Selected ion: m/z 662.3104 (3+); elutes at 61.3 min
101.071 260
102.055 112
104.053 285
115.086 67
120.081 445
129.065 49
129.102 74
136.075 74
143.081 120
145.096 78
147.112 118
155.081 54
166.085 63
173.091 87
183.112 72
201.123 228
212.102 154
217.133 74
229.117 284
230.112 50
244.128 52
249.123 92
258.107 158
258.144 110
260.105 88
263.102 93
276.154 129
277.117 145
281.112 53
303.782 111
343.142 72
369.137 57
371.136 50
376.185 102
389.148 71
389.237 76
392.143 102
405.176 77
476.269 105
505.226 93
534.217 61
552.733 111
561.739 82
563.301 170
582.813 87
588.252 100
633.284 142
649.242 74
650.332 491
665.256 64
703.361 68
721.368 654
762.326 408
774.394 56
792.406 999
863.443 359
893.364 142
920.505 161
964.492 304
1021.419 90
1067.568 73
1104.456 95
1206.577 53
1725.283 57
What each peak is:
mz,ion
147.112,y1
276.154,y2
389.237,y3
476.269,y4
563.301,y5
650.332,y6
721.368,y7
792.406,y8
863.443,y9
964.492,y10
229.117,b2
376.185,b3
505.226,b4
633.284,b5
762.326,b6
893.364,b7
1021.419,b8
129.102,y1-H2O
258.144,y2-H2O
703.361,y7-H2O
774.394,y8-H2O
1104.456,b9-H2O
201.123,a2
115.086,int(AA-CO)
143.081,int(AA)
145.096,int(TA-CO)
155.081,int(TA-H2O)
173.091,int(TA)
212.102,int(QT-H2O)
230.112,int(QT)
244.128,int(TAA)
249.123,int(FE-CO)
258.107,int(EQ)
260.105,int(MQ)
263.102,int(DF)
277.117,int(FE)
371.136,int(QEM-H2O)
389.148,int(QEM)
392.143,int(DFE)
405.176,int(FEQ)
534.217,int(FEQE)
101.071,imm(Q)
102.055,imm(E)
104.053,imm(M)
120.081,imm(F)
Top candidate: LDFEQEMQTAAASSSLEK
Assignment confidence: 0.99
Molecular formula: C83H133N21O33S
Theoretical neutral mass: 1983.9095 Da
Error: -0.1 ppm
Intensity explained: 84%
Bonds covered: 16 of 17
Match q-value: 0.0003
From protein: Actin, cytoplasmic-like (LOC116301916, A0A6P8IJM9)
Location: 222-239
Observed mass: 1983.909 Da
Residues the ladder does not order: L1-D2

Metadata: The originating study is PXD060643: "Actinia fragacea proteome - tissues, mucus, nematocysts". Species sampled: Actinia fragacea. Recorded for this sample: extract: SDT buffer protein extract, trypsin digest. Cleavage enzyme: trypsin. Fragmentation was carried out by HCD, with Q Exactive HF as the instrument.